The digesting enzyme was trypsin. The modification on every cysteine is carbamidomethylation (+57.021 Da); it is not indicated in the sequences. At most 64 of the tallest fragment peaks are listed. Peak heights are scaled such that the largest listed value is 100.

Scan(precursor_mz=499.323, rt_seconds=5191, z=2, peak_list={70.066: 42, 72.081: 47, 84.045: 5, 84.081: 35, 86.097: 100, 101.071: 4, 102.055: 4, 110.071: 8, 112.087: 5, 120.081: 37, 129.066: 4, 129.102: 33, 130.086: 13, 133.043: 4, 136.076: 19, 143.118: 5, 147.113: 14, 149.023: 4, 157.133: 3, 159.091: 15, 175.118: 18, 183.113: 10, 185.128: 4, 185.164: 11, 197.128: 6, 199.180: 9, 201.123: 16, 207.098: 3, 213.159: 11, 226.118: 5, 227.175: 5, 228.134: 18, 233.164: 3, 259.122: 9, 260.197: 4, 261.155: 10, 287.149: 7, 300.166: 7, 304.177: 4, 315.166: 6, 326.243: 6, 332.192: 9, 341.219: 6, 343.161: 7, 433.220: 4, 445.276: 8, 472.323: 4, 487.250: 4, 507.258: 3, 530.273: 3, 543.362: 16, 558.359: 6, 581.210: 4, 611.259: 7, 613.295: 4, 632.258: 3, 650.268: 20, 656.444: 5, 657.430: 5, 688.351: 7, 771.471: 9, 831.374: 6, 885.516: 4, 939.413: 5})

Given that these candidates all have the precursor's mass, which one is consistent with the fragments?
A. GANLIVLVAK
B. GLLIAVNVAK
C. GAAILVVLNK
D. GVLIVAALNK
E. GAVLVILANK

(E)
A count of matched b and y ions gives 2 for A, 1 for B, 3 for C, 3 for D and 9 for E.

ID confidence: high
Matched peaks: [(86.10, "L/I immonium"), (72.08, "V immonium"), (84.08, "K-NH3 immonium"), (129.10, "y1-H2O"), (228.13, "b3"), (147.11, "y1"), (130.09, "y1-NH3"), (261.16, "y2"), (332.19, "y3"), (445.28, "y4"), (315.17, "y3-NH3"), (558.36, "y5"), (341.22, "b4"), (326.24, "internal LVI"), (657.43, "y6"), (101.07, "a2"), (129.07, "b2")]